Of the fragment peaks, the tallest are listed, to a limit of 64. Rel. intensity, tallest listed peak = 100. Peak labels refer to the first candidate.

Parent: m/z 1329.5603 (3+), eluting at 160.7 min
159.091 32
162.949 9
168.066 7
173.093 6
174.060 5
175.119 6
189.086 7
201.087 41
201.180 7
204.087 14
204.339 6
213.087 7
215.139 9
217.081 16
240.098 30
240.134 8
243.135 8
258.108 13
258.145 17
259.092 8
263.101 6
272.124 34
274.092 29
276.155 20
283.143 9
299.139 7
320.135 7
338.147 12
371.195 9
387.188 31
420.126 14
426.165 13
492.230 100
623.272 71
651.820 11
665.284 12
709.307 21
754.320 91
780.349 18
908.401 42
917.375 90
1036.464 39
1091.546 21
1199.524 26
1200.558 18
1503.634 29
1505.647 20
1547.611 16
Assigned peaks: 492.230 y4; 754.320 y6; 917.375 y7; 623.272 y5; 908.401 b8; 201.087 int(EA); 1036.464 b9; 272.124 int(AAE); 159.091 immonium W; 387.188 y3-H2O; 240.098 int(EQ-H2O); 1503.634 y12; 1199.524 b10; 709.307 b6; 276.155 y2; 780.349 b7; 258.145 y2-H2O; 217.081 int(SE); 426.165 int(YFD); 258.108 int(EQ); 338.147 int(EAH); 215.139 a2; 371.195 int(QEL); 259.092 int(EE); 243.135 b2; 189.086 int(SE-CO); 320.135 int(EAH-H2O); 173.093 int(EA-CO); 263.101 int(FD)
Potential peptides: {"LEEAHEAQQYYFDAAEAEAWMSEQELYMMSEEK": "probable, 90%"}
Mods: none | Theoretical neutral mass: 3985.6645 Da | Mass error: -1.4 ppm | Bond coverage: 12 of 32 | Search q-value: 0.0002 | Order not fixed by the main ion series: L1-E2, E3-E6, Y11-M21, S22-L26, S30-E31, E32-K33

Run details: Sample details: organism: Carassius carassius. The protease used was trypsin. Source instrument: Q Exactive.